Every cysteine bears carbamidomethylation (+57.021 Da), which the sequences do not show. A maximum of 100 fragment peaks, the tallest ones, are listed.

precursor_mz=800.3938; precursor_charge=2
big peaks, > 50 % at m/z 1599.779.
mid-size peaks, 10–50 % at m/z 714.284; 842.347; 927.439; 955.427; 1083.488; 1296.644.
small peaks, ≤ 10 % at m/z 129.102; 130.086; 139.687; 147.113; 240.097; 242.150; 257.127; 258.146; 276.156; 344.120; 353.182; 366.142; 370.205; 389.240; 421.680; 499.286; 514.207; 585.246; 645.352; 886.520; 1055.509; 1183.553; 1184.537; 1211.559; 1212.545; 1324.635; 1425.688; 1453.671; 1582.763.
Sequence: RN(-17.03)EMAEQLQQLEK
How sure: 70%
Other possibilities: -
Neutral mass: 1598.773 Da
Annotation: 147.113 = y1; 276.156 = y2; 389.240 = y3; 645.352 = y5; 514.207 = b4; 585.246 = b5; 714.284 = b6; 842.347 = b7; 421.680 = b7++; 955.427 = b8; 1083.488 = b9; 1211.559 = b10; 1324.635 = b11; 1453.671 = b12; 129.102 = y1-H2O; 130.086 = y1-NH3; 258.146 = y2-H2O; 499.286 = y4-H2O; 366.142 = b3-NH3; 927.439 = a8; 1183.553 = a10; 1296.644 = a11; 1425.688 = a12; 1599.779 = precursor; 242.150 = int. QL; 370.205 = int. QLQ

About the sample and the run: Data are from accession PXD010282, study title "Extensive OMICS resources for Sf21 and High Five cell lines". Species in the dataset: Spodoptera frugiperda and Trichoplusia ni. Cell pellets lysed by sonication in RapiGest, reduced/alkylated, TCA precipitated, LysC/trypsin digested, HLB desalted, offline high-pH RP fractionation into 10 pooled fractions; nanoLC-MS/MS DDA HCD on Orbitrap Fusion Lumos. Recorded for this sample: strain: High Five; material: cells; extract: tryptic peptides, high pH reversed-phase prefractionated; method: MaxQuant Andromeda peak list, HCD FTMS. The peptides come from proteins digested with trypsin. Fragment m/z values are singly charged equivalents where a charge could be assigned, and as recorded otherwise.